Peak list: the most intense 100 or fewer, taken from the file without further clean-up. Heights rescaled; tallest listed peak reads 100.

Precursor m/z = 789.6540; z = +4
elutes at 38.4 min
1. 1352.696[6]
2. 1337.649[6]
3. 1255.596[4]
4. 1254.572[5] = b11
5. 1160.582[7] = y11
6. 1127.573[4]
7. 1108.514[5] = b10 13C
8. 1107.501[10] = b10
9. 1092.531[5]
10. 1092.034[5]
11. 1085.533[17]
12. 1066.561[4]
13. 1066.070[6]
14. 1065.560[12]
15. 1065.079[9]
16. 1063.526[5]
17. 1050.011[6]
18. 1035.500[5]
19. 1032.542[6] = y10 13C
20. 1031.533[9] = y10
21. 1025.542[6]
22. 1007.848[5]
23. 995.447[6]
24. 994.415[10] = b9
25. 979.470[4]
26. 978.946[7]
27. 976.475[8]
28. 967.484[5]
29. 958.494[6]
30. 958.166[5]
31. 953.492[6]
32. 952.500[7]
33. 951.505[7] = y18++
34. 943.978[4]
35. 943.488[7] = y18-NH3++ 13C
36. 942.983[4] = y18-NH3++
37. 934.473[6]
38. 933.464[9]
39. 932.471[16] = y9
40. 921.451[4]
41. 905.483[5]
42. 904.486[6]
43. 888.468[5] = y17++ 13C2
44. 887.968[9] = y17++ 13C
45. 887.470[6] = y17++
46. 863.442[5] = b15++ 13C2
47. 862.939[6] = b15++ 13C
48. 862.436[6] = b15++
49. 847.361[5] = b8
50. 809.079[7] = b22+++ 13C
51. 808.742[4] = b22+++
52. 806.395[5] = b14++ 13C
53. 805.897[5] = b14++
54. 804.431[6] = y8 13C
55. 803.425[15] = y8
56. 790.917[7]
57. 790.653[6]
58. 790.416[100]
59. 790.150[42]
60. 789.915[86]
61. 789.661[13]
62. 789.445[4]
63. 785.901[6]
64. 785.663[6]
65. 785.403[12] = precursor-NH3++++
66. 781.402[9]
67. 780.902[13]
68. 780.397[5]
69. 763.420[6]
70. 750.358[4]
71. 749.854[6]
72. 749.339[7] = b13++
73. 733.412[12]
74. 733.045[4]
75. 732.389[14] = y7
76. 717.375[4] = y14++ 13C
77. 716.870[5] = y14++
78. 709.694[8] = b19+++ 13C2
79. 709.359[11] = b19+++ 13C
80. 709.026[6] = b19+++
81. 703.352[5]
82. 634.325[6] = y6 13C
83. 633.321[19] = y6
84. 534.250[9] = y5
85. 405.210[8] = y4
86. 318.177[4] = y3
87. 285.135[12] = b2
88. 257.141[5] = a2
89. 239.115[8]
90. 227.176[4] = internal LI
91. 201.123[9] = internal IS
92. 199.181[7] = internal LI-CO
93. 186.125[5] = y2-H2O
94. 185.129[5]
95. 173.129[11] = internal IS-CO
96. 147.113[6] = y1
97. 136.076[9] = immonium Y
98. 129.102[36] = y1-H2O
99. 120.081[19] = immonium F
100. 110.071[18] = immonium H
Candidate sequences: {"HFNNYGGGFLFKDLISGKEVEAVVESNGK": "99%"}
Chemical formula: C143H215N37O44
Monoisotopic mass: 3154.5724 Da
Precursor mass error: +4.6 ppm
Bond coverage: 19 of 28
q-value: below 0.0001
From protein: Ferredoxin (MMP1603, Q6LWV1)
Residues: 87-115
Measured neutral mass: 3154.587 Da

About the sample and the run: Organisms in this study: Nitratidesulfovibrio vulgaris str. Hildenborough and Methanococcus maripaludis S2. Sample details: treatment: monoculture; material: whole cells; medium: CCMA medium, anaerobic, 37 °C; time: stationary phase. The proteins were cleaved with trypsin. MS instrument: Orbitrap Exploris 480 | fragmentation: HCD.